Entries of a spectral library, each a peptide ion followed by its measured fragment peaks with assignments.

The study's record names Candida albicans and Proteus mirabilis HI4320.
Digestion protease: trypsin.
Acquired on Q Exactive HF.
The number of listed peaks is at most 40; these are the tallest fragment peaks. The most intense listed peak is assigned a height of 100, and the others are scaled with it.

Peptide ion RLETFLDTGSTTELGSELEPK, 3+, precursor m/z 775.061
{1221.601, 15.1} <b11>; {1092.568, 22.4}; {1033.527, 21.2} <b9>; {979.479, 21.0}; {976.501, 20.1} <b8>; {908.447, 15.8}; {875.460, 54.4} <b7>; {872.462, 19.7} <y8>; {798.392, 17.6}; {793.416, 21.2};
{760.422, 41.6} <b6>; {759.385, 45.5} <y7>; {727.444, 16.3}; {652.327, 17.0}; {647.349, 32.7} <b5>; {637.322, 17.2} <y12-NH3²⁺>; {508.280, 16.2}; {500.287, 15.1} <b4>; {399.236, 18.1} <b3>; {387.184, 15.3} <internal-LDTG>;
{355.196, 35.2} <y3-H2O>; {351.169, 15.4}; {302.843, 18.7}; {256.092, 14.9}; {244.166, 100.0} <y2>; {243.133, 16.9} <internal-LE>; {233.095, 20.3}; {231.097, 16.7} <internal-ET>; {217.134, 16.6}; {215.138, 18.5} <internal-LE-CO>;
{212.102, 21.8}; {204.134, 17.2}; {185.092, 30.0}; {175.119, 17.1}; {167.081, 19.7}; {147.113, 30.6} <y1>; {136.076, 21.2}; {130.086, 20.1} <y1-NH3>; {129.102, 30.6} <y1-H2O>; {120.081, 60.5} <immonium F>
Probability correct: 99%

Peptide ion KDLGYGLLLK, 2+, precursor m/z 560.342
{991.577, 11.5} <y9>; {832.490, 8.3}; {763.473, 15.6} <y7>; {747.402, 14.0} <b7>; {733.385, 19.2}; {672.328, 13.9}; {634.316, 9.9} <b6>; {619.306, 9.7}; {543.386, 10.8} <y5>; {506.222, 9.7};
{504.279, 11.7}; {476.286, 17.4}; {402.240, 8.5}; {391.196, 18.7} <internal-LGYG>; {373.279, 10.4} <y3>; {363.200, 13.5}; {357.213, 12.0} <b3>; {334.175, 11.6} <internal-LGY>; {331.206, 8.1}; {284.196, 10.0} <internal-GLL>;
{278.113, 13.9} <internal-GYG>; {273.119, 9.3}; {260.196, 28.8} <y2>; {255.108, 8.0}; {244.129, 17.4} <b2>; {227.101, 16.9} <b2-NH3>; {226.119, 17.8} <b2-H2O>; {209.091, 7.9}; {205.097, 9.1}; {201.122, 8.6};
{187.071, 8.8}; {177.101, 22.0}; {175.119, 28.1}; {173.128, 12.6}; {171.112, 7.9} <internal-LG>; {147.113, 60.4} <y1>; {136.075, 31.3} <immonium Y>; {130.086, 47.3} <y1-NH3>; {129.102, 100.0} <y1-H2O>; {120.081, 27.1}
Probability correct: 99%

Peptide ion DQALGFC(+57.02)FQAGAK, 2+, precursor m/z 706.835
{1200.622, 25.6}; {1098.529, 6.2}; {1030.518, 38.3}; {985.454, 20.0} <y9>; {943.484, 66.0}; {846.433, 12.1}; {781.367, 12.2} <y7>; {731.406, 38.1}; {621.336, 10.4} <y6>; {545.307, 8.8};
{474.268, 6.5} <y5>; {436.166, 9.7} <internal-C(+57.02)FQ>; {416.261, 8.5}; {365.130, 11.8} <internal-GFC(+57.02)>; {355.271, 8.3}; {346.209, 19.4} <y4>; {339.203, 6.4}; {315.130, 47.2} <b3>; {298.103, 7.1} <b3-NH3>; {275.172, 8.4} <y3>;
{270.181, 52.6}; {270.109, 6.6}; {258.145, 11.2} <y3-NH3>; {244.093, 100.0} <b2>; {240.134, 7.1}; {227.066, 18.0} <b2-NH3>; {226.083, 12.4} <b2-H2O>; {213.160, 34.4}; {201.123, 7.9} <y2-NH3>; {185.165, 53.3};
{175.119, 17.1}; {171.113, 10.7}; {157.134, 7.6}; {147.113, 10.3} <y1>; {143.118, 10.1}; {136.076, 7.1}; {133.061, 38.9}; {133.043, 6.9} <immonium C(cam)>; {129.103, 11.2} <y1-H2O>; {120.081, 18.9} <immonium F>
Probability correct: 99%

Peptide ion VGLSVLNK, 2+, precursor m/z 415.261
{730.445, 11.0} <y7>; {715.339, 5.1}; {604.324, 7.2}; {568.272, 7.1}; {560.342, 11.4} <y5>; {374.240, 15.3} <y3>; {357.213, 6.8} <b4>; {339.202, 10.8} <b4-H2O>; {338.184, 7.1}; {302.099, 10.2};
{274.104, 5.6}; {261.156, 20.5} <y2>; {260.197, 10.1}; {258.146, 9.1} <internal-GLS>; {255.147, 7.4}; {244.129, 6.3} <y2-NH3>; {240.135, 7.1} <internal-GLS-H2O>; {231.062, 100.0}; {226.118, 7.8}; {203.066, 33.6};
{201.123, 20.9}; {199.180, 8.8}; {187.108, 6.9}; {185.165, 6.9}; {185.056, 20.4}; {175.119, 18.2}; {173.128, 9.8}; {171.149, 10.7}; {170.060, 13.5}; {159.113, 4.9};
{159.077, 5.3}; {158.092, 7.0}; {157.134, 10.2}; {157.098, 7.9} <b2>; {147.113, 16.0} <y1>; {143.118, 7.0}; {136.076, 11.8}; {130.087, 12.5} <y1-NH3>; {129.102, 32.2} <a2>; {120.081, 28.7}
Probability correct: 99%